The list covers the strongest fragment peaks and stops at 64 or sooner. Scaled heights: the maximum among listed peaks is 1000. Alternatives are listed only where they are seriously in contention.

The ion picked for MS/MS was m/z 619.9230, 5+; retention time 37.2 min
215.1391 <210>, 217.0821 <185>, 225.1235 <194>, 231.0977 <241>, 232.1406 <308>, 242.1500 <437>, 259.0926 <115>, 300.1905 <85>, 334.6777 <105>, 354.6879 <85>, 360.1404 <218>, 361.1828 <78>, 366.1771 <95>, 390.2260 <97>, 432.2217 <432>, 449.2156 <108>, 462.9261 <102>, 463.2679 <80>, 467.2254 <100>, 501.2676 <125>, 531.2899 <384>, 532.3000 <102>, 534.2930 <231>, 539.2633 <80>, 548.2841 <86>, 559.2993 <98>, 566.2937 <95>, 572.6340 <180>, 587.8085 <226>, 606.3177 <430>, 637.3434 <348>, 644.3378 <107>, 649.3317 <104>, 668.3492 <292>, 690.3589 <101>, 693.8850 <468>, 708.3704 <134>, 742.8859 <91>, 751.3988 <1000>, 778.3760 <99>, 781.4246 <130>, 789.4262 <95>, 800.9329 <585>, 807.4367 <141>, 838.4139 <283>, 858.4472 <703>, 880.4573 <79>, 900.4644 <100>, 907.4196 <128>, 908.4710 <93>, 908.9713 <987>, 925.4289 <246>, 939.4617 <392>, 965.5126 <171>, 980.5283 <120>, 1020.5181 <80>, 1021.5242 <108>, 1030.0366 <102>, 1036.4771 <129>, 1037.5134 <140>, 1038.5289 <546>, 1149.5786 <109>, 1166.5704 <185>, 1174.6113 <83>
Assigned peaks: y2 +GR = 232.1406 | y3 +E = 361.1828 | y4 +A = 432.2217 | y5 +V = 531.2899 | y6 +H = 668.3492 | y6++ = 334.6777 | y9 +AQI = 980.5283 | y10 +H[Carbamidomethyl] = 1174.6113 | y10++ = 587.8085 | y11++ +V = 637.3434 | y12++ +L = 693.8850 | y12+++ = 462.9261 | y13++ +D = 751.3988 | y13+++ = 501.2676 | y14++ +V = 800.9329 | y14+++ = 534.2930 | y15++ +D = 858.4472 | y15+++ = 572.6340 | y16++ +T = 908.9713 | y16+++ = 606.3177 | y17++ +I = 965.5126 | y18++ +E = 1030.0366 | b2 +LQ = 242.1500 | b6 = 708.3704 | b6++ = 354.6879 | b7 +V = 807.4367 | b10 +TEE = 1166.5704 | y13-NH3++ = 742.8859 | y16-NH3++ = 900.4644 | y18-NH3++ = 1021.5242 | b2-NH3 = 225.1235 | b6-H2O = 690.3589 | b7-H2O = 789.4262 | b20-NH3++ = 1149.5786 | int IT = 215.1391 | int TD = 217.0821 | int TE = 231.0977 | int EE = 259.0926 | int TEE = 360.1404 | int VEH = 366.1771 | int VEHT = 467.2254
Plausible peptides:
* LQVEHTVTEEITDVDLVH[Carbamidomethyl]AQIHVAEGR (probable)
Modified residues: carbamidomethylation on H18
Theoretical neutral mass: 3094.5683 Da
Cleavages seen: 18 of 26
Protein: Pyruvate carboxylase, mitochondrial (PC, P11498)
Taxon: Homo sapiens
Observed mass: 3094.579 Da
Order not fixed by the main ion series: L1-Q2, V3-T6, T8-E9, A19-I21, G26-R27

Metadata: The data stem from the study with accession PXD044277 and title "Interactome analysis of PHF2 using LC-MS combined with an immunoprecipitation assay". The sample derives from Homo sapiens. The study seeks proteins that interact with the histone demethylase PHF2 in liver cancer cells. HepG2 cells expressing Flag/SBP-tagged PHF2 were lysed, and PHF2 complexes were pulled down with either anti-Flag or streptavidin affinity beads, then identified by LC-MS/MS. The sample: strain: HepG2; material: cells; genotype: overexpression of Flag/SBP-tagged PHF2; extract: streptavidin affinity pull-down; treatment: bait: Flag/SBP-PHF2. The proteins had been digested by trypsin. Mass spectrometer Q Exactive, fragmentation HCD.